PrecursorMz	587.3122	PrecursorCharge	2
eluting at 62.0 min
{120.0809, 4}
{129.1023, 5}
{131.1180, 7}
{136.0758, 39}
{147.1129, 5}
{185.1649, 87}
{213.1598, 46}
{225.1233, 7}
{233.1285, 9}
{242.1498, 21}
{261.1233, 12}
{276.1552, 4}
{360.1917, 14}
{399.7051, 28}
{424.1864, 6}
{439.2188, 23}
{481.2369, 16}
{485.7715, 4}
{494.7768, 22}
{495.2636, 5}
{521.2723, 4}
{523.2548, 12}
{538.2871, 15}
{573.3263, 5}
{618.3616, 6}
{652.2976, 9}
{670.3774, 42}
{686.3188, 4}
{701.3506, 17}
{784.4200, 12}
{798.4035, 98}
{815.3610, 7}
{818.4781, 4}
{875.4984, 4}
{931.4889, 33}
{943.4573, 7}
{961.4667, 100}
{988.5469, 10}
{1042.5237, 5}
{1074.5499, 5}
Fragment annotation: 129.1023: y1-H2O | 136.0758: immonium Y | 147.1129: y1 | 185.1649: a2 | 213.1598: b2 | 233.1285: internal-YP-CO | 261.1233: internal-YP | 276.1552: y2 | 360.1917: internal-PYV | 399.7051: y6^2+ | 424.1864: internal-YPY | 439.2188: y3 | 481.2369: y7^2+ | 523.2548: internal-YPYV | 538.2871: y4 | 652.2976: internal-PYVYE | 701.3506: y5 | 798.4035: y6 | 943.4573: y7-H2O | 961.4667: y7 | 1074.5499: y8
Peptide: VIYPYVYEK (99%)
Elemental formula: C59H84N10O15; Precursor error: -1.6 ppm; Explained intensity: 73%; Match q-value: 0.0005; Taxon: Homo sapiens; Precursor neutral mass: 1172.610 Da; Stretches of unproven order: none
Further peaks fit a co-eluting peptide: IQFNPPLSEK, charge 2, m/z 586.82; its peaks: 242.1498: b2 | 573.3263: y5 | 670.3774: y6 | 784.4200: y7 | 931.4889: y8

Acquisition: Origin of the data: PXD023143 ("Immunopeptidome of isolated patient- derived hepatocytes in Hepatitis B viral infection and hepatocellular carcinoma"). The origin of the sample is Homo sapiens. Recorded for this sample: extract: HLA-I bound peptides (immunoprecipitation). The peptides under study were measured in the absence of a protease digestion step. Note that the data were acquired on Orbitrap Fusion Lumos with HCD fragmentation.